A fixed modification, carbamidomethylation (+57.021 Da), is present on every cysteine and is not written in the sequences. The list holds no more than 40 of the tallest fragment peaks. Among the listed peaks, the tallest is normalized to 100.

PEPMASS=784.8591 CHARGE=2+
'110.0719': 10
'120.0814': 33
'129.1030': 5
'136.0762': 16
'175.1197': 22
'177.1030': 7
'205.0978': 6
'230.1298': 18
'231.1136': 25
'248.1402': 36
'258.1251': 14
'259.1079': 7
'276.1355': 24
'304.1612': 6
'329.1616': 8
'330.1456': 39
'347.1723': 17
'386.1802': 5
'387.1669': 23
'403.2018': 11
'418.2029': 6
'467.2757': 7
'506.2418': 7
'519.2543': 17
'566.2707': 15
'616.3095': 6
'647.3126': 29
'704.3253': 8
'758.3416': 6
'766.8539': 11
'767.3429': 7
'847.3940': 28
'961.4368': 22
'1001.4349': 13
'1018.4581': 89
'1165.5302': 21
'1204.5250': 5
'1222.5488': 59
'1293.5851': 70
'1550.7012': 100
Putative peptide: QFAGFGNAEQTNER
Confidence in the match: 0.99
Mods: none
Monoisotopic mass: 1567.7015 Da
Error: +1.3 ppm
From protein: Methylmalonyl-CoA mutase (scpA2, A0ABY3YYR0)
Protein's organism: Streptomyces rimosus
Observed mass: 1567.704 Da
Fragment annotation:
- 120.0814: imm F
- 175.1197: y1
- 177.1030: int. GF-CO
- 205.0978: int. GF
- 248.1402: a2
- 258.1251: b2-H2O
- 259.1079: b2-NH3
- 276.1355: b2
- 304.1612: y2
- 329.1616: b3-H2O
- 330.1456: b3-NH3
- 347.1723: b3
- 386.1802: b4-H2O
- 387.1669: b4-NH3
- 418.2029: y3
- 519.2543: y4
- 647.3126: y5
- 758.3416: y6-H2O
- 847.3940: y7
- 961.4368: y8
- 1001.4349: y9-NH3
- 1018.4581: y9
- 1165.5302: y10
- 1222.5488: y11
- 1293.5851: y12

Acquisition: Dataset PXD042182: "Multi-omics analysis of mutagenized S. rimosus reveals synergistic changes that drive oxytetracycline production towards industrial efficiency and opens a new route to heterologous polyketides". Material from Streptomyces rimosus subsp. rimosus was analysed. Protein cleavage by trypsin. Run on Q Exactive HF. Fragment m/z values are singly charged equivalents where a charge could be assigned, and as recorded otherwise.